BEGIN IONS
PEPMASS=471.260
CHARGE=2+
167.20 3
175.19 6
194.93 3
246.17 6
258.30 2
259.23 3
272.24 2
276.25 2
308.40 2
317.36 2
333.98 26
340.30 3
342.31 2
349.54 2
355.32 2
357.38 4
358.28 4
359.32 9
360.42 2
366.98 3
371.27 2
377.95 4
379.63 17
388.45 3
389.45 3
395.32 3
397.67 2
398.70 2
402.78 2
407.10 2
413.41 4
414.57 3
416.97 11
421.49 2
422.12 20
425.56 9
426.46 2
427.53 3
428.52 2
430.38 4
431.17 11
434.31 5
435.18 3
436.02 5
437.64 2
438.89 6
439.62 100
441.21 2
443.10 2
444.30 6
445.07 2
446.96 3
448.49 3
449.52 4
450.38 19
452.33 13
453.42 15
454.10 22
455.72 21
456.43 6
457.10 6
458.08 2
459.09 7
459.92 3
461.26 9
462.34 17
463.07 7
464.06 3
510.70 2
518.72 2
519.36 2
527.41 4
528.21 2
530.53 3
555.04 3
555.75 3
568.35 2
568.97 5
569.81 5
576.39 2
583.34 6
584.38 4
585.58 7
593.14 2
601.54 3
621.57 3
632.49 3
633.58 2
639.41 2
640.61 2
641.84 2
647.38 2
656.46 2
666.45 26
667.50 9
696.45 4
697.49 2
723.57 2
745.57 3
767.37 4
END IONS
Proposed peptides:
1) M(ox)QH(cam)LIAR (0.45)
Fragment annotation: {"y1": 175.19, "y2": 246.17, "y3": 359.32, "y5": 666.45, "y5++": 333.98, "b2": 276.25, "b4": 583.34, "b5": 696.45, "b6": 767.37, "b2-NH3": 259.23, "b3-H2O": 452.33, "p-H2O++": 462.34, "y3 isotope": 360.42, "y5 isotope": 667.50, "b5 isotope": 697.49}

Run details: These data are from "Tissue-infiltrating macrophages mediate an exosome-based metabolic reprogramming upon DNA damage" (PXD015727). Origin (species): Mus musculus. Experimental condition: run type: fraction series; material: bone marrow-derived macrophage conditioned medium; medium: serum-free medium; time: 24 hours culture; extract: SDS-PAGE gel slices, in-gel trypsin digest. For digestion, trypsin was used. Note that the instrument was LTQ Orbitrap. Low-resolution MS/MS; allow 0.5 m/z on fragment masses.